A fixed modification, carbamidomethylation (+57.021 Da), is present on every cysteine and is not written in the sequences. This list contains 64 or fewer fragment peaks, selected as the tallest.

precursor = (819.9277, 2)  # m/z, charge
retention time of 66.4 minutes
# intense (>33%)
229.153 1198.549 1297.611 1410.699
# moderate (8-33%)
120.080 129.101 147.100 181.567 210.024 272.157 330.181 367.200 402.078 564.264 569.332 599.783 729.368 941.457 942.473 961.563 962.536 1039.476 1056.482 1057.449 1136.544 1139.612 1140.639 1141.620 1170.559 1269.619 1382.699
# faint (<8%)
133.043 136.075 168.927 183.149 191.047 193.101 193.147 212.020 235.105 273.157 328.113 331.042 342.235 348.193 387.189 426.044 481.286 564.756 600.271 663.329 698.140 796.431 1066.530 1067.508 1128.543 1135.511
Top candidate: RELGICPDDAAVIPI
Certainty: 99%
Alternative assignments: none found
Monoisotopic mass: 1637.8447 Da; Share of listed intensity explained: 52%; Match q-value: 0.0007; From protein: Prolactin-inducible protein (PIP, P12273); Protein positions: 118-132; Taxon: Homo sapiens; Observed mass: 1637.841 Da
Interpreted peaks:
133.043  imm. C(cam)
229.153  y2
328.113  internal PDD
342.235  y3
564.264  b10 2+
569.332  b5
599.783  b11 2+
729.368  b6
941.457  b8
1056.482  b9
1170.559  a11
1198.549  b11
1269.619  a12
1297.611  b12
1382.699  a13
1410.699  b13

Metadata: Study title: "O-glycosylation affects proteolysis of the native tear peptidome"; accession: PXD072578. This sample is of Homo sapiens origin. Sample details: material: tear fluid; extract: endogenous peptides (10 kDa filtrate). No protease was added before measurement. Peptides were fragmented with HCD and the spectra were recorded on Orbitrap Eclipse.